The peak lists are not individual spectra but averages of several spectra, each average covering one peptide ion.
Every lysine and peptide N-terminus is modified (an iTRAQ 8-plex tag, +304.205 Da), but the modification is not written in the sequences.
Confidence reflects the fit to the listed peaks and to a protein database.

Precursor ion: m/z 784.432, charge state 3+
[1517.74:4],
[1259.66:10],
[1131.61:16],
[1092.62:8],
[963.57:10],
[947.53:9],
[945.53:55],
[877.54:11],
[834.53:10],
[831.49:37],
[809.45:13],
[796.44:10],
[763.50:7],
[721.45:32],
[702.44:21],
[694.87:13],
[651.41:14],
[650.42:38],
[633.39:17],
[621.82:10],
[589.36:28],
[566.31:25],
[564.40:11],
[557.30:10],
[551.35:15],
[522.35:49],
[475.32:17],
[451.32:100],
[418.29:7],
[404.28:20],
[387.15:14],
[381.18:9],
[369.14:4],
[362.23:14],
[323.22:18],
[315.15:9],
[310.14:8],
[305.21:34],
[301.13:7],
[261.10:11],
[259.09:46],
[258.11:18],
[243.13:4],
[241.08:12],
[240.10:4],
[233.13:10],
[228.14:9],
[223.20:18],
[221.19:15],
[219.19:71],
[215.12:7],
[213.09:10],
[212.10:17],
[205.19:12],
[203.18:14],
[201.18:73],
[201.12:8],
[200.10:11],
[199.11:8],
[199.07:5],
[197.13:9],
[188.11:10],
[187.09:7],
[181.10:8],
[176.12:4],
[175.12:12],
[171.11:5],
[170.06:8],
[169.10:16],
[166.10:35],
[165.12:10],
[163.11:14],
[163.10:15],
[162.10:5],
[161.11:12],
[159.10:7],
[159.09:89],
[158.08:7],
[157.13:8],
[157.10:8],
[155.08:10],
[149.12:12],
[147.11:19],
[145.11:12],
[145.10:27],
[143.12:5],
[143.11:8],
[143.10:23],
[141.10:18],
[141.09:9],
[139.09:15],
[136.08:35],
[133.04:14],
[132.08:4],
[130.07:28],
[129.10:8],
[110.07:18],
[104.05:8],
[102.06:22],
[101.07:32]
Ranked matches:
- GLNLENWQEELAQAK [99%]
Chemical formula: C90[13C]14H167N27[15N]2O32
Protein match: Bifunctional aspartokinase/homoserine dehydrogenase 1 (thrA, P00561)
Position in protein: 515-529
Protein's organism: Escherichia coli
Fragment matches: 451.32 [y1] | 522.35 [y2] | 650.42 [y3] | 721.45 [y4] | 834.53 [y5] | 963.57 [y6] | 1092.62 [y7] | 362.23 [b1] | 475.32 [b2] | 589.36 [b3] | 702.44 [b4] | 831.49 [b5] | 945.53 [b6] | 1131.61 [b7] | 1259.66 [b8] | 1517.74 [b10] | 633.39 [y3-NH3] | 694.87 [y9-H2O(2+)] | 369.14 [int. QEE-H2O] | 387.15 [int. QEE] | 101.07 [Q immonium] | 102.06 [E immonium] | 159.09 [W immonium] | 305.21 [cleaved tag] | 651.41 [y3+i]

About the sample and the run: The sample originates from Escherichia coli. Fragmentation used: HCD.